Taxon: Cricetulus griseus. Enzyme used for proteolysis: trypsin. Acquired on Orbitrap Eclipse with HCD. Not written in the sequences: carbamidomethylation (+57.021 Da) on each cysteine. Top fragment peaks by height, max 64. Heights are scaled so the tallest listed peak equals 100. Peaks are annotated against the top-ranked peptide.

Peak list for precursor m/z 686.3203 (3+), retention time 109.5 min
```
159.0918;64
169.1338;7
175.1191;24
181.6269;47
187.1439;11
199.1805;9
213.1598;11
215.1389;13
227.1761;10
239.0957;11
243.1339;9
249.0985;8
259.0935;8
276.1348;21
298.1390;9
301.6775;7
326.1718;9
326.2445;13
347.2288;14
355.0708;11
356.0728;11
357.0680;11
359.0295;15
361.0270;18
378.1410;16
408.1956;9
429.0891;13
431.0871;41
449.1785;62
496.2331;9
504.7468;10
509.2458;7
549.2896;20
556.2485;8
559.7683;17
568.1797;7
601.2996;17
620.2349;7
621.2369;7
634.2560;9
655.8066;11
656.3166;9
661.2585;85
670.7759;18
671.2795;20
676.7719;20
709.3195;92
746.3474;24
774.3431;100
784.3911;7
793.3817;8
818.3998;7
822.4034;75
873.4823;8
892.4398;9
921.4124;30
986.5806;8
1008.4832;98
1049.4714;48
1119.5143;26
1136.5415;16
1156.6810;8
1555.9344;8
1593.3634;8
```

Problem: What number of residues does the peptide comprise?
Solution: 17 residues long.

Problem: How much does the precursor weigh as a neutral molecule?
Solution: From (m/z − 1.00728) × 3 we get 2055.939 Da.

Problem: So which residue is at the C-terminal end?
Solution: Lysine, written K.

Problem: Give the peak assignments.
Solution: 347.23: y3 +SLK | 549.29: y5 +SD | 709.32: y6 +C | 822.40: y7 +L | 1008.48: y8 +W | 504.75: y8^2+ | 1136.54: y9 +Q | 249.10: b2 +[Gln->pyro-Glu]-QH | 378.14: b3 +E | 449.18: b4 +A | 661.26: b6 +PD | 774.34: b7 +L | 921.41: b8 +F | 1049.47: b9 +Q | 496.23: y8-NH3^2+ | 1119.51: y9-NH3 | 559.77: y9-H2O^2+ | 746.35: a7 | 276.13: internal-FQ | 298.14: internal-EAP | 326.17: internal-PDL | 601.30: internal-PDLFQ | 159.09: W immonium

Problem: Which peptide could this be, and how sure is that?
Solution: [Gln->pyro-Glu]-QHEAPDLFQWLCSDSLK, 0.99